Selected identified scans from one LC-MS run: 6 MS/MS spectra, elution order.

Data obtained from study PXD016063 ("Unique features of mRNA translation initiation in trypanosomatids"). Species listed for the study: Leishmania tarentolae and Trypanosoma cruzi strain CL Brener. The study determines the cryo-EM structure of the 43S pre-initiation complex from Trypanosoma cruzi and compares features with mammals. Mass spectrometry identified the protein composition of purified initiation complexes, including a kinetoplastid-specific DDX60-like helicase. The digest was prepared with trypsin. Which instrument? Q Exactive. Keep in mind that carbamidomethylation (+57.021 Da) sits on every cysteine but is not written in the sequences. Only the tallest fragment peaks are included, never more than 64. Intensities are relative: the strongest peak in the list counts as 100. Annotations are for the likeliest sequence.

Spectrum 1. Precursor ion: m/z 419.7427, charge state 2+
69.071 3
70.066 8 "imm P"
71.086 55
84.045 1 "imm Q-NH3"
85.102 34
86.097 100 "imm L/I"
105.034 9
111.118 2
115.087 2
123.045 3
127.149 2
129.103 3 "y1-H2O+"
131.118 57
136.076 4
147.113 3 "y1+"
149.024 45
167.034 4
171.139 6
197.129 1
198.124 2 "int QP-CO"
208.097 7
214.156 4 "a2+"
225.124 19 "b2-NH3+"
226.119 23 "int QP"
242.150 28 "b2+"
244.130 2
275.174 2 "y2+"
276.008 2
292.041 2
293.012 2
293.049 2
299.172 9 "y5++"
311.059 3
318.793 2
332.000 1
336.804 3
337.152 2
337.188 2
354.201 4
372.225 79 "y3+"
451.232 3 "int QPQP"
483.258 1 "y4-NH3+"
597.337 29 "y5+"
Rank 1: LQPQPQK (confidence 85%)
Modifications: none | Share of listed intensity explained: 54%

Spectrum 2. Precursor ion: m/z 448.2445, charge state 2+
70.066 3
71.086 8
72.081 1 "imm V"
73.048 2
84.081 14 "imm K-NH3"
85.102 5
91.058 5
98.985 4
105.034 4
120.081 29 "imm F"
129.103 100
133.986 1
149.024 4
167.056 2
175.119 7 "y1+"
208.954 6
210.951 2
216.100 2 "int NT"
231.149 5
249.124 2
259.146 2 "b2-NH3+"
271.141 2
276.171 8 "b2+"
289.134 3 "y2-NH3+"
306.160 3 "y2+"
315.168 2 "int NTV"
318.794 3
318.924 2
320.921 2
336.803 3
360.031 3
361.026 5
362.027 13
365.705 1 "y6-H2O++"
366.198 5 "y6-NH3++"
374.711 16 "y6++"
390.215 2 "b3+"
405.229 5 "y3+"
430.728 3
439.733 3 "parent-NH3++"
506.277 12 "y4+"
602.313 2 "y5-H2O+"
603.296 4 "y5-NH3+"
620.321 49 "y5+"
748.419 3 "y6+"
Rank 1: FKNTVMR (confidence 99%)
Modifications: none | Share of listed intensity explained: 48%

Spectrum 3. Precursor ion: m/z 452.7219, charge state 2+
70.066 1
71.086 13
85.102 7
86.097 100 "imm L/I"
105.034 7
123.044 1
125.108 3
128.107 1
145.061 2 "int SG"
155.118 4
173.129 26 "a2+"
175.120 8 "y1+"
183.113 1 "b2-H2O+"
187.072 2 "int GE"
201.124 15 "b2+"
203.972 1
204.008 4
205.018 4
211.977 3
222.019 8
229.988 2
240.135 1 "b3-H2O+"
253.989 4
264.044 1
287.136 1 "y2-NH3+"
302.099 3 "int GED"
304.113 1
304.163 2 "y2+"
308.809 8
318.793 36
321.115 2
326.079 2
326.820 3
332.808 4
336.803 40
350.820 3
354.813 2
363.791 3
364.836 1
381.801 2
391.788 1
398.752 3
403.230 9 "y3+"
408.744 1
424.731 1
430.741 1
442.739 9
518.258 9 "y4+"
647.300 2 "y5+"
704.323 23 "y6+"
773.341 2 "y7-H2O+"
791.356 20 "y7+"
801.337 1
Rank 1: LSGEDVER (confidence 99%)
Modifications: none | Share of listed intensity explained: 54%

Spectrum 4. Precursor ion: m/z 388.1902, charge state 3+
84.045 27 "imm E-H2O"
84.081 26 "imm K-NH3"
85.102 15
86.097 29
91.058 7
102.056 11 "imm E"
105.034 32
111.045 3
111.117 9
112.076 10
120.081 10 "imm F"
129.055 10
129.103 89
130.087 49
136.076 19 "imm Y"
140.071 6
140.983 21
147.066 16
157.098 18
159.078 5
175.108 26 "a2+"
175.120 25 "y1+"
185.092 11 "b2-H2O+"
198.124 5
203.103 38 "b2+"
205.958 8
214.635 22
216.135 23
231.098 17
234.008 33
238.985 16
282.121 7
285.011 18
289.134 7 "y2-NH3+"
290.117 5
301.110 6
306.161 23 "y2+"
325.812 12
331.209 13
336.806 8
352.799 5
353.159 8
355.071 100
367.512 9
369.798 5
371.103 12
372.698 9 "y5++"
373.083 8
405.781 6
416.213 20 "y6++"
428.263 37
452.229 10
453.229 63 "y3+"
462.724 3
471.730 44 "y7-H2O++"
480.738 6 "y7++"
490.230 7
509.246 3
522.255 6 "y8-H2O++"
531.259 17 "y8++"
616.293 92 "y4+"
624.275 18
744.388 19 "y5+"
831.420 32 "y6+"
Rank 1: TTESKYFMR (confidence 99%)
Modifications: none | Share of listed intensity explained: 42%
Further peaks fit a co-eluting peptide: SGHAVGDIPGVR [z=3] - b3+ 282.121, y3+ 331.209, b4+ 353.159, y4+ 428.263, b5+ 452.229, b6+ 509.246, b7+ 624.275

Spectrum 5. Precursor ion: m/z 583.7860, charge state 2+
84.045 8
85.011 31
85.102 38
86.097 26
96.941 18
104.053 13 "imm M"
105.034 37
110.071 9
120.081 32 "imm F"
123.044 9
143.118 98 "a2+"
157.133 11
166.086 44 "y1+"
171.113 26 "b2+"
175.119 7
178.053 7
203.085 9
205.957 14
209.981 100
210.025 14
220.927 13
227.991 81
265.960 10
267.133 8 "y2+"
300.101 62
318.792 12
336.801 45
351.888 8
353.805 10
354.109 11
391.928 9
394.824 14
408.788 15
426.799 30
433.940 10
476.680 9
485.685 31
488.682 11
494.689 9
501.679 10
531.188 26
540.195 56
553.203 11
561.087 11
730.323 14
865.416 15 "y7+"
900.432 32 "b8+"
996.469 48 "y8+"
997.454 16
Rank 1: AVMNRVNDTF (confidence 90%)
Modifications: none | Share of listed intensity explained: 27%

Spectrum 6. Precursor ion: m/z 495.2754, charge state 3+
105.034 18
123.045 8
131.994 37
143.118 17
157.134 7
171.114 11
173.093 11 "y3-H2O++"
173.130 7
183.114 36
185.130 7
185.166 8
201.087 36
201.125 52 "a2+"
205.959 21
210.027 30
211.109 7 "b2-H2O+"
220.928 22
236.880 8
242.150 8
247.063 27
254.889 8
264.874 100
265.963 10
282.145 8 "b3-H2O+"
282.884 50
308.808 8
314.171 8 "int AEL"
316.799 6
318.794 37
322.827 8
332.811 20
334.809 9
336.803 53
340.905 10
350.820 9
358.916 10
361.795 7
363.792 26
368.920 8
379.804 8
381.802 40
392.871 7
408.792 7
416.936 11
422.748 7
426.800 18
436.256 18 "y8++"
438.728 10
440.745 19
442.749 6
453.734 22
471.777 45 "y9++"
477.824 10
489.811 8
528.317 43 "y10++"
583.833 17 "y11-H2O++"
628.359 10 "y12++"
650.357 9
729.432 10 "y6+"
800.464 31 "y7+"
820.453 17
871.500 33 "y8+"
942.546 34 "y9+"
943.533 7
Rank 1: EVAELAAAIRPSEK (confidence 90%)
Modifications: none | Share of listed intensity explained: 27%